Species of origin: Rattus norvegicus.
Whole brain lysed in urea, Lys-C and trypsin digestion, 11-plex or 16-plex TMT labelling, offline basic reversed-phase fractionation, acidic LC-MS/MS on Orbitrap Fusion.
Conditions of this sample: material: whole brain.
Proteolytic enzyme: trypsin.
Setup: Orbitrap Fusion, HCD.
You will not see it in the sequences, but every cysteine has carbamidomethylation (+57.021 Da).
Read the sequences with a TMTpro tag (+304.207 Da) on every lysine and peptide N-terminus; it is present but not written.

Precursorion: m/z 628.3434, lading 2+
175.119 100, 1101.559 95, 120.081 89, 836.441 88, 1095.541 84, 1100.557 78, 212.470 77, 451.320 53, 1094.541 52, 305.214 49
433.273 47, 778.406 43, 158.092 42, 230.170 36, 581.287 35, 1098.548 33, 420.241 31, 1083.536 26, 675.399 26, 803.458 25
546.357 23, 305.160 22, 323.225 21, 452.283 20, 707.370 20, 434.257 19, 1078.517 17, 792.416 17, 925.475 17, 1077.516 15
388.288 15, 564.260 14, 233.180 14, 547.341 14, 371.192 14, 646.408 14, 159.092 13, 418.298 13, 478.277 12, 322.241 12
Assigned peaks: 120.081: F immonium, 158.092: y1-NH3, 159.092: W immonium, 175.119: y1, 305.214: whole tag, 420.241: b1, 478.277: y4, 707.370: b3, 778.406: b4, 836.441: y7, 925.475: b5
Sequences that fit:
1. DTWAFVGR (confidence 98%)
Mods: only the fixed ones; Elemental formula: C52[13C]7H87N13[15N]2O15; Monoisotopic mass: 1254.6682 Da; Mass error: +3.3 ppm; Matched intensity: 35%; Bonds covered: 5 of 7; Species: Rattus norvegicus; Measured neutral mass: 1254.672 Da; Residues the ladder does not order: T2-W3, V6-G7